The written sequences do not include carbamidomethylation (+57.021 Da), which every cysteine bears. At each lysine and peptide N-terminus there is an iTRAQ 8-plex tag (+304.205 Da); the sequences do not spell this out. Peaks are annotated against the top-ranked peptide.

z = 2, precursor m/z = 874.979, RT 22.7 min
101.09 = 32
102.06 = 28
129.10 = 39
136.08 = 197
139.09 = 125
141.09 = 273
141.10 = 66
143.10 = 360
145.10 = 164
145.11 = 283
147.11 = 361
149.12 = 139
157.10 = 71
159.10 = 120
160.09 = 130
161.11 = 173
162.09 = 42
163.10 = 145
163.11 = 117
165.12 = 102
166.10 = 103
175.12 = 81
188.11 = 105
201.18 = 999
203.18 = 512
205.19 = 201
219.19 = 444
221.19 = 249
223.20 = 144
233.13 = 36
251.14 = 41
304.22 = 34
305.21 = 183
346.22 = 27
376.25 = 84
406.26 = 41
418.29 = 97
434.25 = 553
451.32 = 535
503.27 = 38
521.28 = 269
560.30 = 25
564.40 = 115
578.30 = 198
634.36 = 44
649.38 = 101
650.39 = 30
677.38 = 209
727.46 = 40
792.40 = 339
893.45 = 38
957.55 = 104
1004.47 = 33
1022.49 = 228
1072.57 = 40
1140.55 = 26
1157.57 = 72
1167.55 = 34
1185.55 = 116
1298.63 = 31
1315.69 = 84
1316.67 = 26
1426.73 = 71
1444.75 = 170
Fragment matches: y(1) 451.32, y(2) 564.40, y(3) 727.46, y(5) 957.55, y(6) 1072.57, y(9) 1315.69, b(1) 434.25, b(2) 521.28, b(3) 578.30, b(4) 677.38, b(5) 792.40, b(6) 893.45, b(7) 1022.49, b(8) 1185.55, b(9) 1298.63, b(2)-18 503.27, b(3)-18 560.30, b(7)-18 1004.47, b(8)-18 1167.55, a(1) 406.26, a(4) 649.38, imm(E) 102.06, imm(Y) 136.08, tag ion 305.21
Assignment: ESGVN[Deamidated]TEYLK (0.99)
Calculated mass: 1747.9454 Da; Explained intensity: 36%; Bond coverage: 9 of 9; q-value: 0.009; Species: Microcystis aeruginosa; Order not shown by the fragments: none

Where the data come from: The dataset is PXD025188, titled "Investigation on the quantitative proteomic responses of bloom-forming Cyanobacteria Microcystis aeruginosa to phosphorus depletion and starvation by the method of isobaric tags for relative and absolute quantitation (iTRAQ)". The specimen is from Microcystis aeruginosa. Experimental condition: strain: FACHB-905; material: cells; medium: BG-11 with varied phosphorus; time: 7 days; mixed conditions: phosphorus 5.4 mg/L (2 replicates), 0.054 mg/L (3 replicates), 0 mg/L (3 replicates); fraction: SCX fraction 7. The protein sample was treated with trypsin for digestion. Spectra were recorded on Q Exactive HF using HCD fragmentation.